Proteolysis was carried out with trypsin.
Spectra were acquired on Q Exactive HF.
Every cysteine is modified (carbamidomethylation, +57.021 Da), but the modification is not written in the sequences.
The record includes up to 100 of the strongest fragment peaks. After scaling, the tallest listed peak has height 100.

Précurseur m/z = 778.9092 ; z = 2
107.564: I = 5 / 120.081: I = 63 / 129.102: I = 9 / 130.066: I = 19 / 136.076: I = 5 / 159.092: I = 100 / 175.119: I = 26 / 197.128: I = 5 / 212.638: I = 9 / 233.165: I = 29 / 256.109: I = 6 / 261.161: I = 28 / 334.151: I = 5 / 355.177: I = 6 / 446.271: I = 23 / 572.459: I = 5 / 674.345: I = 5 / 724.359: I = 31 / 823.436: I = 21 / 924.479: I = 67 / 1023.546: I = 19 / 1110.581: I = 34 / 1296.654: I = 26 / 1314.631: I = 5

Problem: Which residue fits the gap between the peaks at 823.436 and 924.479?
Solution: The interval measures 101.043 and matches threonine (T), residue mass 101.048.

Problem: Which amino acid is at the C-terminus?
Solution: R (arginine).

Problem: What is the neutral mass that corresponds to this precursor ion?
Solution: That works out to 1555.804 Da: (m/z − 1.00728) × 2.

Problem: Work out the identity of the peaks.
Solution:
m/z 175.119: y1 +R
m/z 446.271: y4 +AVT
m/z 724.359: y6 +YD
m/z 823.436: y7 +V
m/z 924.479: y8 +T
m/z 1023.546: y9 +V
m/z 1110.581: y10 +S
m/z 1296.654: y11 +W
m/z 261.161: b2 +LF
m/z 233.165: a2
m/z 120.081: immonium F
m/z 136.076: immonium Y
m/z 159.092: immonium W

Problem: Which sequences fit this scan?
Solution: LFWSVTVYDAVTR, probability 0.99